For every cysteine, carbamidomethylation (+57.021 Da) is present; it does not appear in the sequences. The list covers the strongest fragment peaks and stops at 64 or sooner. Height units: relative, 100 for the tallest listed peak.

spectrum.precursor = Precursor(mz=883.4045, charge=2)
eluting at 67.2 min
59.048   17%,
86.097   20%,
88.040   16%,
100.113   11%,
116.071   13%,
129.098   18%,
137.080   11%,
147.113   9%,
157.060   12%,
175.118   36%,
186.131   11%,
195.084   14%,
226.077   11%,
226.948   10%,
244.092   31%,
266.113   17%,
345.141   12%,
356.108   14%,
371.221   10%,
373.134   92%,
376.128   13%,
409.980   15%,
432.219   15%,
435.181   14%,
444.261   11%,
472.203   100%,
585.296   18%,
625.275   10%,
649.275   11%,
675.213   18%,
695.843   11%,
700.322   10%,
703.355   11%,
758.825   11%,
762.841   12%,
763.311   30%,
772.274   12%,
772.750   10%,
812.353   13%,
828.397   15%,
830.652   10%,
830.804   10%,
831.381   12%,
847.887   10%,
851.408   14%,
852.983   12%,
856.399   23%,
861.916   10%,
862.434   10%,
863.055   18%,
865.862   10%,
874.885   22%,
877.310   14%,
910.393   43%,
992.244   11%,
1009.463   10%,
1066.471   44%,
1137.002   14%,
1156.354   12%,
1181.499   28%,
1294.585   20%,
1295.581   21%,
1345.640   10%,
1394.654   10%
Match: NEEVLDGVFDTDEGAR [confident]
Chemical formula: C73H112N20O31
Matched intensity: 53%
Source protein: Aminopeptidase (pepB, I3R178)
Residues: 260-275
Protein's organism: Haloferax mediterranei
Order not fixed by the main ion series: N1-E2, D10-D12, E13-A15
Peak annotations:
59.048   17% none,
86.097   20% immonium L/I,
88.040   16% immonium D,
100.113   11% none,
116.071   13% none,
129.098   18% none,
137.080   11% none,
147.113   9% none,
157.060   12% none,
175.118   36% y(1),
186.131   11% none,
195.084   14% none,
226.077   11% none,
226.948   10% none,
244.092   31% b(2),
266.113   17% none,
345.141   12% a(3),
356.108   14% b(3)-NH3,
371.221   10% none,
373.134   92% b(3),
376.128   13% none,
409.980   15% none,
432.219   15% y(4),
435.181   14% none,
444.261   11% none,
472.203   100% b(4),
585.296   18% b(5),
625.275   10% none,
649.275   11% none,
675.213   18% none,
695.843   11% none,
700.322   10% b(6),
703.355   11% none,
758.825   11% none,
762.841   12% none,
763.311   30% y(7),
772.274   12% none,
772.750   10% none,
812.353   13% none,
828.397   15% none,
830.652   10% none,
830.804   10% none,
831.381   12% none,
847.887   10% none,
851.408   14% none,
852.983   12% none,
856.399   23% b(8),
861.916   10% none,
862.434   10% none,
863.055   18% none,
865.862   10% none,
874.885   22% precursor-NH3^2,
877.310   14% none,
910.393   43% y(8),
992.244   11% none,
1009.463   10% y(9),
1066.471   44% y(10),
1137.002   14% none,
1156.354   12% none,
1181.499   28% y(11),
1294.585   20% y(12),
1295.581   21% y(12) isotope,
1345.640   10% none,
1394.654   10% none

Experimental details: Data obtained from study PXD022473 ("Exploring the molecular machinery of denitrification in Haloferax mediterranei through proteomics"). The biological source of the sample is Haloferax mediterranei ATCC 33500. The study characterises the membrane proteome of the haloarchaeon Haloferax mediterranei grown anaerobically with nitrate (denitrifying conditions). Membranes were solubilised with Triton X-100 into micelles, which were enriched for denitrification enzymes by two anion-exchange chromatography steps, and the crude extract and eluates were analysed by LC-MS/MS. Experimental condition: strain: R-4 (ATCC 33500); material: membrane fraction (detergent micelles); genotype: wild type; treatment: anaerobic with 50 mM nitrate (denitrifying); time: 6 days anaerobic incubation; medium: 20% salt water with 0.5% yeast extract; extract: Triton X-100 solubilised membrane proteins; method: reversed-phase peptide LC, positive ESI QTOF, Auto MS/MS. The sample was digested using trypsin. Fragmentation: CID.